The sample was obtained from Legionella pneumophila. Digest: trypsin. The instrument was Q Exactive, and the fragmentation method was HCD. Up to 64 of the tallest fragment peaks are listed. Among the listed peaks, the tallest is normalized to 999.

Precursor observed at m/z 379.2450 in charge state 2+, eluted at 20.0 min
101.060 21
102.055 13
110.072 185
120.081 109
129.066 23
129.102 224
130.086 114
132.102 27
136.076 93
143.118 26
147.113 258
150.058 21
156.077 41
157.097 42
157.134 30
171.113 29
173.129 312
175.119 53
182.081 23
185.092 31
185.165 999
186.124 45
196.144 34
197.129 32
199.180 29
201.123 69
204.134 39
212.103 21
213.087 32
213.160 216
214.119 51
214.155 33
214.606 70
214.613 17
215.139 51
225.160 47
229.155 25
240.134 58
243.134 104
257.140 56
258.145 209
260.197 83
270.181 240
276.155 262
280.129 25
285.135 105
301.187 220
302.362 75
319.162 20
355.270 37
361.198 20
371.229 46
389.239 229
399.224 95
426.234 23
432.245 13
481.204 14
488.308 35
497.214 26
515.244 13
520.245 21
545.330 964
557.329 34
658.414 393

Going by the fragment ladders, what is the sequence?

Precursor: m/z 379.2450; charge: 2+; neutral mass: 756.475 Da.

y series, C-terminal end first, starting from the mass of water plus a proton (19.018):
y1 147.113: +128.095 = K
y2 276.155: +129.042 = E
y3 389.239: +113.084 = L/I
y4 488.308: +99.069 = V
y5 545.330: +57.022 = G
y6 658.414: +113.084 = L/I
Remainder from the last y ion to MH+: 99.07 = V

b ladder, starting at 1.007 for a proton, read from the N-terminus:
b2 213.160: +212.153 = possibly L/I + V
b3 270.181: +57.021 = G

The peptide that matches is VLGVIEK, with a calculated mass of 756.475 Da. Note that the steps do not separate L from I.

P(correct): 99%
Ions assigned: {"a2": 185.165, "y5": 545.330, "y6": 658.414, "y2": 276.155, "y1": 147.113, "b3": 270.181, "y3": 389.239, "y1-H2O": 129.102, "b2": 213.160, "y2-H2O": 258.145, "y1-NH3": 130.086, "internal IE": 243.134, "internal GVIE": 399.224, "internal IE-CO": 215.139, "y3-H2O": 371.229, "internal GV": 157.097, "y4": 488.308, "internal LG": 171.113, "internal LG-CO": 143.118, "imm E": 102.055}